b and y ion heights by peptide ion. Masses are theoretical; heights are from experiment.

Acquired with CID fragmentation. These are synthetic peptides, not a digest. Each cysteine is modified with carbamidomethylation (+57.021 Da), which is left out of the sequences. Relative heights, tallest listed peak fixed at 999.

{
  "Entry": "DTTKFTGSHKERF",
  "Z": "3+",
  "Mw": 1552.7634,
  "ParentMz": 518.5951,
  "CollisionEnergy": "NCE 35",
  "peak_mz": [161.597,166.086,217.082,226.119,290.166,297.150,318.130,322.187,347.674,358.696,376.185,402.212,430.722,451.230,481.246,488.230,552.278,554.780,579.325,593.293,616.799,618.828,669.352,694.341,716.384,719.875,751.362,803.416,838.394,860.437,961.485,975.453,1103.548,1108.553,1236.648],
  "relInt": [1,8,49,9,33,6,11,103,6,268,40,50,79,377,444,80,107,999,511,37,69,423,548,38,72,18,25,29,43,42,33,18,1,23,1],
  "label": ["y2 2+","y1","b2","y3 2+","y4 2+","b5 2+","b3","y2","b6 2+","y5 2+","b7 2+","y6 2+","y7 2+","y3","y8 2+","b9 2+","b10 2+","y9 2+","y4","b5","b11 2+","y10 2+","y11 2+","b6","y5","y12 2+","b7","y6","b8","y7","y8","b9","b10","y9","y10"]
}

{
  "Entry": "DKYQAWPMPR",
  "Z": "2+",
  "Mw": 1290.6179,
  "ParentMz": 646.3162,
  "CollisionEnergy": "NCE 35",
  "peak_mz": [244.129,272.172,343.676,379.194,403.212,407.193,443.224,445.214,500.265,510.734,524.755,535.251,559.260,588.803,606.288,686.344,757.381,792.367,885.440,889.420,1020.461,1048.503,1117.514],
  "relInt": [71,104,4,18,44,138,10,2,999,5,20,47,5,316,144,531,475,318,420,34,107,473,14],
  "label": ["b2","y2","y5 2+","y6 2+","y3","b3","y7 2+","b7 2+","y4","b8 2+","y8 2+","b4","b9 2+","y9 2+","b5","y5","y6","b6","y7","b7","b8","y8","b9"]
}

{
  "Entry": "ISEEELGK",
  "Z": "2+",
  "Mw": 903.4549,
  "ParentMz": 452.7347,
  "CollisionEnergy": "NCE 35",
  "peak_mz": [147.113,201.123,204.134,317.218,330.166,352.677,396.193,446.261,459.209,575.304,588.251,701.335,704.346,758.357,791.378],
  "relInt": [10,276,64,52,14,18,14,49,6,166,33,48,999,23,791],
  "label": ["y1","b2","y2","y3","b3","y6 2+","y7 2+","y4","b4","y5","b5","b6","y6","b7","y7"]
}

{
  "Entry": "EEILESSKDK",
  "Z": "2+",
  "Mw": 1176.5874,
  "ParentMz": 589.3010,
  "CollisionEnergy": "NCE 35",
  "peak_mz": [259.092,262.140,347.174,372.177,390.235,403.716,458.735,460.258,477.267,485.261,516.248,524.780,564.299,614.303,693.341,701.335,788.367,806.425,916.462,919.509,1031.489,1048.552],
  "relInt": [325,109,8,270,28,110,10,476,154,104,110,230,848,53,876,38,98,999,49,552,274,16],
  "label": ["b2","y2","y6 2+","b3","y3","y7 2+","b8 2+","y8 2+","y4","b4","b9 2+","y9 2+","y5","b5","y6","b6","b7","y7","b8","y8","b9","y9"]
}

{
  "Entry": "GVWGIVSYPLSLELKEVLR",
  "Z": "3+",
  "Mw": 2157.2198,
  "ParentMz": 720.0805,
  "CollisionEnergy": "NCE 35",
  "peak_mz": [288.203,322.708,343.176,379.250,387.271,400.198,500.314,513.282,516.314,543.830,600.372,612.350,644.409,648.898,699.382,730.430,757.493,773.946,821.964,823.480,862.446,880.022,886.485,886.536,908.533,936.019,959.499,992.561,999.620,1001.572,1072.583,1086.652,1159.615,1199.736,1272.699,1296.789,1459.852,1546.884],
  "relInt": [3,1,20,3,4,83,7,161,10,6,10,112,8,133,135,317,9,562,8,999,13,187,8,8,349,8,17,11,5,115,3,5,1,6,1,2,1,1],
  "label": ["y2","y5 2+","b3","y6 2+","y3","b4","y8 2+","b5","y4","y9 2+","y10 2+","b6","y5","y11 2+","b7","y12 2+","y6","y13 2+","b15 2+","y14 2+","b8","y15 2+","b16 2+","y7","y16 2+","b17 2+","b9","b18 2+","y8","y17 2+","b10","y9","b11","y10","b12","y11","y12","y13"]
}

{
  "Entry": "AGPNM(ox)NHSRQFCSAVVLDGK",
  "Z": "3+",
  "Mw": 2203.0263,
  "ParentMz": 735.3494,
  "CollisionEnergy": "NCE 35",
  "peak_mz": [226.119,266.160,319.161,340.162,351.213,369.653,413.169,432.245,487.197,491.220,531.314,548.279,555.249,601.240,612.308,628.783,630.382,690.359,701.419,708.798,752.314,787.833,788.451,802.404,825.331,837.367,886.901,932.943,943.443,948.482,981.432,989.965,1000.957,1038.491,1067.002,1095.550,1109.490,1223.609,1256.559,1379.710,1416.590],
  "relInt": [26,12,77,13,5,11,13,102,24,57,110,11,90,33,42,127,96,247,100,573,33,112,215,131,37,429,248,87,163,130,95,85,999,136,23,76,8,31,19,5,2],
  "label": ["b3","y5 2+","y3","b4","y7 2+","b7 2+","b8 2+","y4","b5","b9 2+","y5","y10 2+","b10 2+","b6","y11 2+","b11 2+","y6","y12 2+","y7","b12 2+","b13 2+","b14 2+","y8","y14 2+","b8","b15 2+","b16 2+","y16 2+","b17 2+","y9","b9","y17 2+","b18 2+","y18 2+","y19 2+","y10","b10","y11","b11","y12","b12"]
}

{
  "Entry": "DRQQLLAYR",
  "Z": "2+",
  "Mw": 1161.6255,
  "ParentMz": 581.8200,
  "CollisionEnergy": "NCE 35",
  "peak_mz": [175.119,272.135,318.197,321.172,338.182,377.714,382.227,400.194,409.219,413.233,446.256,494.764,522.303,524.307,528.253,635.388,641.337,754.421,763.446,825.458,891.505,988.521],
  "relInt": [14,16,1,18,14,1,1,6,35,2,1,6,36,999,12,32,16,38,29,59,60,58],
  "label": ["y1","b2","y5 2+","b5 2+","y2","b6 2+","y6 2+","b3","y3","b7 2+","y7 2+","b8 2+","y4","y8 2+","b4","y5","b5","b6","y6","b7","y7","b8"]
}

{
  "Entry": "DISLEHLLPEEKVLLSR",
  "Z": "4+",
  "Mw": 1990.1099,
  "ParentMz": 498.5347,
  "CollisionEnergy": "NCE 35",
  "peak_mz": [175.119,188.121,229.118,239.166,262.151,282.180,294.197,316.150,325.194,348.172,357.545,375.235,395.240,404.714,422.766,429.234,432.934,461.256,468.917,478.621,487.287,488.319,509.782,521.635,535.814,558.277,559.330,574.303,577.329,588.340,592.356,606.340,626.035,638.825,648.898,695.336,715.482,717.427,752.406,808.420,844.525,865.490,882.007,921.504,1070.620,1276.642],
  "relInt": [8,2,553,5,9,6,19,31,3,5,218,34,28,8,194,15,14,222,14,63,40,44,3,247,999,5,236,20,7,115,48,15,31,28,26,20,3,22,11,43,6,2,1,41,1,1],
  "label": ["y1","y3 2+","b2","y6 3+","y2","y7 3+","y5 2+","b3","y8 3+","b6 2+","y9 3+","y3","y10 3+","b7 2+","y7 2+","b4","y11 3+","b8 2+","b12 3+","y12 3+","y8 2+","y4","b9 2+","y13 3+","y9 2+","b5","y14 3+","b10 2+","b15 3+","y15 3+","y10 2+","b16 3+","y16 3+","b11 2+","y11 2+","b6","y6","y12 2+","b13 2+","b7","y7","b15 2+","y15 2+","b8","y9","b11"]
}

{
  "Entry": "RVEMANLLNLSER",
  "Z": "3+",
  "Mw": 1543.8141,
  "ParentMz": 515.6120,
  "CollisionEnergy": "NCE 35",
  "peak_mz": [152.584,175.119,196.100,252.642,256.177,294.152,304.162,309.664,351.174,366.206,385.219,391.194,407.716,422.748,464.258,479.769,504.278,515.288,516.260,521.279,577.821,580.808,587.297,618.321,621.337,685.858,701.340,731.405,814.424,844.489,927.508,958.532,1029.569,1041.551,1154.635],
  "relInt": [1,18,1,3,3,23,74,48,52,100,55,417,714,50,618,78,360,1,1,44,481,1,54,999,90,31,301,290,410,18,58,5,1,21,1],
  "label": ["y2 2+","y1","y3 2+","y4 2+","b2","b5 2+","y2","y5 2+","b6 2+","y6 2+","b3","y3","b7 2+","y7 2+","b8 2+","y8 2+","y4","y9 2+","b4","b9 2+","b10 2+","y10 2+","b5","y5","b11 2+","b12 2+","b6","y6","b7","y7","b8","y8","y9","b9","b10"]
}

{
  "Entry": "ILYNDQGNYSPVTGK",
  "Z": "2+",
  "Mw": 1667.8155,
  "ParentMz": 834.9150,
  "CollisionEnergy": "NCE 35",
  "peak_mz": [305.182,376.203,390.239,404.250,501.303,504.282,583.278,588.335,619.309,640.299,721.831,747.367,751.398,778.373,804.389,865.441,918.432,922.463,1050.521,1081.495,1165.548,1168.527,1265.580,1279.591,1364.648,1442.655,1465.696,1522.717,1555.739],
  "relInt": [146,7,43,21,579,44,11,550,163,37,999,93,215,90,39,111,61,415,263,156,238,187,6,264,151,117,94,17,6],
  "label": ["y3","y7 2+","b3","y4","y5","b4","y11 2+","y6","b5","y12 2+","y13 2+","b6","y7","y14 2+","b7","y8","b8","y9","y10","b9","y11","b10","b11","y12","b12","y13","b13","b14","y14"]
}

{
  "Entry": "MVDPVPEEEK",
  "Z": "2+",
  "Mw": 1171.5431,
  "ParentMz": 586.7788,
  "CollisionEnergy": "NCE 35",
  "peak_mz": [231.116,276.155,316.150,346.143,365.685,405.198,414.211,443.196,471.724,521.259,534.241,542.264,631.293,639.317,730.362,768.360,827.415,897.402,942.441,1026.445,1041.510],
  "relInt": [191,22,1,352,11,7,39,15,373,22,7,165,321,3,25,10,824,31,999,13,49],
  "label": ["b2","y2","y5 2+","b3","y6 2+","y3","y7 2+","b4","y8 2+","y9 2+","y4","b5","y5","b6","y6","b7","y7","b8","y8","b9","y9"]
}